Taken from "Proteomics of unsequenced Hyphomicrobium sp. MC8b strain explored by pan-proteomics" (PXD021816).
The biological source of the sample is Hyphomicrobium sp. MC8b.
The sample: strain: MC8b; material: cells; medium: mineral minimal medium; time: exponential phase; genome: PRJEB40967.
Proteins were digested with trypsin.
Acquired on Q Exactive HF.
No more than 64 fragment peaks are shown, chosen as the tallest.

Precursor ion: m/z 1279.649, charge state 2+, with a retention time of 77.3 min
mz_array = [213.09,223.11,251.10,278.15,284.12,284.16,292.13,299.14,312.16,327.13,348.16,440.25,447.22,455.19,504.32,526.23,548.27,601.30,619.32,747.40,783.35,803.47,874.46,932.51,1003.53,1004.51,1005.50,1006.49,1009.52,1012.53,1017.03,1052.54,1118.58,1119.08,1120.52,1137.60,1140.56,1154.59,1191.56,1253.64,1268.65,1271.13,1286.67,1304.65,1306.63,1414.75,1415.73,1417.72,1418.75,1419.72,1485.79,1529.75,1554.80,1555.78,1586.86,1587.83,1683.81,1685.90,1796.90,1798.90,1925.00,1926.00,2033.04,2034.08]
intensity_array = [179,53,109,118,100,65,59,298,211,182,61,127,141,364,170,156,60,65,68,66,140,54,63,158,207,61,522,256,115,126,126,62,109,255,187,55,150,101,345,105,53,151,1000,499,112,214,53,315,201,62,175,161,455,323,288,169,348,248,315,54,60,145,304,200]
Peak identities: 278.15 y2 +MK; 504.32 y4 +IL; 803.47 y7 +ALD; 932.51 y8 +E; 1003.53 y9 +A; 1286.67 y12 +PGE; 1414.75 y13 +K; 1485.79 y14 +A; 1586.86 y15 +T; 1685.90 y16 +V; 2033.04 y19 +PSY; 1017.03 y19^2; 1052.54 y20^2 +A; 327.13 b2 +YY; 455.19 b3 +Q; 526.23 b4 +A; 1268.65 y12-H2O; 299.14 a2; 1271.13 precursor-NH3^2; 284.12 internal PGE; 348.16 internal PSY; 447.22 internal PSYV; 548.27 internal PSYVT
ID: YYQAPSYVTAKPGEAEALDILMK
Est. probability: 99%
Calculated mass: 2557.2774 Da | Cleavages seen: 13 of 22 | Protein: Zinc protease (SAMN04488557_2613, A0A1I7NLN6) | Position in protein: 281-303